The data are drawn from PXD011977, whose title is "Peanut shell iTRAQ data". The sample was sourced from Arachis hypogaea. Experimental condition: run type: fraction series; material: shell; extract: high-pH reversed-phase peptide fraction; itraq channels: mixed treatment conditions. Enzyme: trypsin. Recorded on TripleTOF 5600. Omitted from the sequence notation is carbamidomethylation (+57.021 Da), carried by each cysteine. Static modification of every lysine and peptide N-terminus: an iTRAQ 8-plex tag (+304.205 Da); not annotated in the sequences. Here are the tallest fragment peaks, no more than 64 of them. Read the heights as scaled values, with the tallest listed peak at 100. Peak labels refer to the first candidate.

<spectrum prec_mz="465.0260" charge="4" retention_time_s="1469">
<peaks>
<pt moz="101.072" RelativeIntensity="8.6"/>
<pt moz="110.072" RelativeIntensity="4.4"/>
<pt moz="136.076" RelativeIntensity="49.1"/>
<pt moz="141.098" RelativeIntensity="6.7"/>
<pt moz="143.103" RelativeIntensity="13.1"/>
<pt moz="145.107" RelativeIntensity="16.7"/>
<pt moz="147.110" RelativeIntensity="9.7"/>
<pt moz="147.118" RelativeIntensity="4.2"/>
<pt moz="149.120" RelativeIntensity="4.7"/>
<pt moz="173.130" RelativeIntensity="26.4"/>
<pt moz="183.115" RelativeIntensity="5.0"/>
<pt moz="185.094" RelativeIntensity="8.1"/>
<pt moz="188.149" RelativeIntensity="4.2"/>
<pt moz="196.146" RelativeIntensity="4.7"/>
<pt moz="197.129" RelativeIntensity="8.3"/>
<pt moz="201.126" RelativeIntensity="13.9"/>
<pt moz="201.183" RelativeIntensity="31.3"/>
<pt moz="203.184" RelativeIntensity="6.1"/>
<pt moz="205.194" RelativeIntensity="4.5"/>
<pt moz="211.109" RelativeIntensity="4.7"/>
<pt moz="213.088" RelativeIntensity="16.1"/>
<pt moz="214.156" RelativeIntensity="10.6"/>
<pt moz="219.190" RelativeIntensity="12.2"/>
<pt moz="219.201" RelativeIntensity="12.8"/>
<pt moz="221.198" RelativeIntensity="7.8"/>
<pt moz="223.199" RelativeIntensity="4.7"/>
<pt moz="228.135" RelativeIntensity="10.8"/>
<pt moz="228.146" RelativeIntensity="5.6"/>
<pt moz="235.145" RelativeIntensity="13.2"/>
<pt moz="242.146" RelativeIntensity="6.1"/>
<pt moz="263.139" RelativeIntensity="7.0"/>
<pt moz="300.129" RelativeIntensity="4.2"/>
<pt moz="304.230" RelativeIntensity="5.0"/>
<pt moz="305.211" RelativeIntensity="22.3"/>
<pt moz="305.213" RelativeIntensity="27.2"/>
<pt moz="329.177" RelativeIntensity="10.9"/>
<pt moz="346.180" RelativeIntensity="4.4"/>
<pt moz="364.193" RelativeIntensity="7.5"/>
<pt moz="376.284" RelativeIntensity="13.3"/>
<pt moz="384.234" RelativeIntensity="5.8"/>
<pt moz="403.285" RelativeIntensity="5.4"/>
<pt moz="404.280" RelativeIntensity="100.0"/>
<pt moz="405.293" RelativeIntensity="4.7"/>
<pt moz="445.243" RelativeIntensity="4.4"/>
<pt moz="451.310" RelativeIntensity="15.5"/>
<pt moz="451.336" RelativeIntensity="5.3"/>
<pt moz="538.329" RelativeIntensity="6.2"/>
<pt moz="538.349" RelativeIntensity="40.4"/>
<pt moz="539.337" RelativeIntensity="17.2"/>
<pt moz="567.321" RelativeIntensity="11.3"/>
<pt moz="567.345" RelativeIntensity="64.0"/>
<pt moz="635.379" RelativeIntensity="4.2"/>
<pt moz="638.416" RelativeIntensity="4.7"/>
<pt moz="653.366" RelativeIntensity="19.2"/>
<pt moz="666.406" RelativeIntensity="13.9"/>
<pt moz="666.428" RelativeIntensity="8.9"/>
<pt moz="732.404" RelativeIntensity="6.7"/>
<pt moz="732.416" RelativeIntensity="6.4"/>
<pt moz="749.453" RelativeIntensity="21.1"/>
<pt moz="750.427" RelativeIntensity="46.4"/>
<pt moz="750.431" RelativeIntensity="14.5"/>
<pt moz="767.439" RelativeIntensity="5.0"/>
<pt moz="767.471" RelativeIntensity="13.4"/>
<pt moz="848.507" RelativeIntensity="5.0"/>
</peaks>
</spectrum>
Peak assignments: y1 +K (451.310), y2 +S (538.349), y3 +D (653.366), y4 +P (750.431), b1 +V (404.280), b2 +Y (567.345), b3 +V (666.406), b4 +T (767.471), y3-H2O (635.379), y4-H2O (732.416), b4-H2O (749.453), b5-H2O (848.507), a1 (376.284), a3 (638.416), int. PD (213.088), int. VQ (228.135), int. YV-CO (235.145), int. YV (263.139), immonium Q (101.072), immonium Y (136.076), intact tag (305.213)
Hits:
1. VYVTVQLPDSK 0.99
Modifications: only the fixed ones; Chemical formula: C71[13C]14H141N19[15N]2O24; Calculated mass: 1856.0869 Da; Precursor mass error: -6.4 ppm; Share of listed intensity explained: 53%; Bonds covered: 8 of 10; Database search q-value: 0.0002; Observed mass: 1856.075 Da